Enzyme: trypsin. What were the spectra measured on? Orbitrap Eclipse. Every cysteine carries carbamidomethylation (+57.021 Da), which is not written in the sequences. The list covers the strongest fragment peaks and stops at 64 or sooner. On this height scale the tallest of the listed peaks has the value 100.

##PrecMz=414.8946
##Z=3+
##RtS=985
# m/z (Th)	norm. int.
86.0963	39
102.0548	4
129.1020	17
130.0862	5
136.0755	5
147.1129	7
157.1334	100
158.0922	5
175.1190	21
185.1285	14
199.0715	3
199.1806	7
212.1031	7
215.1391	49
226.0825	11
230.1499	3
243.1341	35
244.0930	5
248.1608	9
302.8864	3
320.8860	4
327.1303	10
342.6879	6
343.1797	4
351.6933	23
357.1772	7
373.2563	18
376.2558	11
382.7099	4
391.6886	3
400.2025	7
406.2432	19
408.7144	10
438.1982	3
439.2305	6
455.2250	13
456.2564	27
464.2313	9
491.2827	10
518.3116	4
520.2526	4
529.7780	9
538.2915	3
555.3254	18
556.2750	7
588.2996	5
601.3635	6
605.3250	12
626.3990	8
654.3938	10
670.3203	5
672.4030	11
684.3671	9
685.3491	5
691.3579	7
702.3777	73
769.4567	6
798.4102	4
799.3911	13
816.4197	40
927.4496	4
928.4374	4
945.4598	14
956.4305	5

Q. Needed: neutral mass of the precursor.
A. 1241.662 Da, obtained as 3 × (m/z − 1.00728).

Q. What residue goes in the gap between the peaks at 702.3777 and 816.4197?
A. With a residue mass of 114.0429, asparagine (N) matches the gap of 114.0420.

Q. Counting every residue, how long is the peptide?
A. Residues: 11.

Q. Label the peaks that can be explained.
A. 86.0963: immonium L/I, 102.0548: immonium E, 129.1020: y1-H2O, 130.0862: y1-NH3, 147.1129: y1, 157.1334: a2, 185.1285: b2, 212.1031: int(NP), 215.1391: int(LE-CO), 226.0825: int(EN-H2O), 230.1499: y2-H2O, 243.1341: int(LE), 244.0930: int(EN), 248.1608: y2, 327.1303: int(PND), 342.6879: y6-H2O²⁺, 343.1797: y6-NH3²⁺, 351.6933: y6²⁺, 357.1772: int(LEN), 376.2558: y3, 400.2025: y7-NH3²⁺, 408.7144: y7²⁺, 455.2250: int(PNDK), 464.2313: y8-H2O²⁺, 491.2827: y4, 529.7780: y9²⁺, 556.2750: int(PNDKT), 588.2996: y5-NH3, 605.3250: y5, 684.3671: y6-H2O, 685.3491: y6-NH3, 702.3777: y6, 798.4102: y7-H2O, 799.3911: y7-NH3, 816.4197: y7, 927.4496: y8-H2O, 928.4374: y8-NH3, 945.4598: y8

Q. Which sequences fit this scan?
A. AILENPNDKTK [0.99]

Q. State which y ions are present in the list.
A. y1, y2, y3, y4, y5, y6, y7, y8 and y9.

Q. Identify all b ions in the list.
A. b2.